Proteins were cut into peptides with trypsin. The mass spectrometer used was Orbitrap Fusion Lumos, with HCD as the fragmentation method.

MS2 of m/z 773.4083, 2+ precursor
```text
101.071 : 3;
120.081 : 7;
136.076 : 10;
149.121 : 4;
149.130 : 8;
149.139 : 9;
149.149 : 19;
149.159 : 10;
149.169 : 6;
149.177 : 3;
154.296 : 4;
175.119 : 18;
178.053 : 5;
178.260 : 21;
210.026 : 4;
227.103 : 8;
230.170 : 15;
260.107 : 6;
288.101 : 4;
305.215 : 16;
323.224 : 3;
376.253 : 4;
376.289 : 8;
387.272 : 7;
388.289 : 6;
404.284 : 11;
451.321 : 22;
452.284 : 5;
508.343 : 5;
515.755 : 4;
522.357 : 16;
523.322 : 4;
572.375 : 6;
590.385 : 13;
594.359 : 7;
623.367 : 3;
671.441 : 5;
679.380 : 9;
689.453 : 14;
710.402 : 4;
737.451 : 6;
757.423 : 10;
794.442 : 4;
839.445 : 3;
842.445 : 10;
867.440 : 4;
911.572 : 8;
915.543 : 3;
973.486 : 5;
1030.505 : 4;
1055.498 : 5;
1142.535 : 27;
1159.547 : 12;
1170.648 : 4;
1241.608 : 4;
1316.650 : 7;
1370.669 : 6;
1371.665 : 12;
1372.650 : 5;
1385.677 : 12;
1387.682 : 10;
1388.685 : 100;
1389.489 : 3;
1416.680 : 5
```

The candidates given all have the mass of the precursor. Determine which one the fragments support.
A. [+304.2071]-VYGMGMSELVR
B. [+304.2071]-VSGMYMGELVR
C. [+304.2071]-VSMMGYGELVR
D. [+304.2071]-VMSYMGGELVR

Best fit: B
Looking at matched b and y ions, we get 6 for A, 11 for B, 8 for C and 7 for D.

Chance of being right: 99%
Fragment ions: 136.076 is immonium Y, 175.119 is y(1), 305.215 is cleaved tag, 376.289 is a(1), 387.272 is y(3), 404.284 is b(1), 679.380 is b(4), 842.445 is b(5), 867.440 is y(7), 973.486 is b(6), 1030.505 is b(7), 1055.498 is y(9), 1142.535 is y(10), 1159.547 is b(8)